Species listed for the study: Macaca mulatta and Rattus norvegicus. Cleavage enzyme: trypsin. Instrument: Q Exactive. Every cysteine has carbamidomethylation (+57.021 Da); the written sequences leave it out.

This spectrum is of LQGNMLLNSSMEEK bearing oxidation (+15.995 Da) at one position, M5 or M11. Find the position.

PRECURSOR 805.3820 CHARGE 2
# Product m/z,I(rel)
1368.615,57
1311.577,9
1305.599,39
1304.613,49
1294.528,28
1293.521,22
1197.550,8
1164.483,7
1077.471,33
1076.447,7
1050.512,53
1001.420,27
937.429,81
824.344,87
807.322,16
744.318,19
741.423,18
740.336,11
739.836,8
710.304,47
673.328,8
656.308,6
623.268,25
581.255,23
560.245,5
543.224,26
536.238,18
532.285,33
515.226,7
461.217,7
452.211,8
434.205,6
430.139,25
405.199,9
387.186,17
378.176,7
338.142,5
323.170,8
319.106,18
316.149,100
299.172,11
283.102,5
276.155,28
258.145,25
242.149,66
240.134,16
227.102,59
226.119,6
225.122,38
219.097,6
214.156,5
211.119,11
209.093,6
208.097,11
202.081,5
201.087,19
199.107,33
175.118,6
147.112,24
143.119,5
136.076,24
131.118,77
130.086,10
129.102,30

There is a fit between y7 at 824.344, y8 at 937.429 and y9 at 1050.512 and M5, and none between y7 at 824.344, y8 at 937.429 and y9 at 1050.512 and M11. The modification is placed on M5, which gives LQGNM[Oxidation]LLNSSMEEK.

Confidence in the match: 0.99
Peaks accounted for: 129.102 = y1-H2O, 130.086 = y1-NH3, 147.112 = y1, 202.081 = NS internal, 214.156 = a2, 225.122 = b2-NH3, 242.149 = b2, 258.145 = y2-H2O, 276.155 = y2, 299.172 = b3, 319.106 = GNM[Oxidation] internal, 387.186 = y3-H2O, 405.199 = y3, 536.238 = y4, 543.224 = b5-NH3, 560.245 = b5, 623.268 = y5, 656.308 = y11^2+, 673.328 = b6, 710.304 = y6, 739.836 = y13-H2O^2+, 740.336 = y13-NH3^2+, 807.322 = y7-NH3, 824.344 = y7, 937.429 = y8, 1050.512 = y9, 1197.550 = y10, 1304.613 = y12-CH4SO, 1311.577 = y11, 1368.615 = y12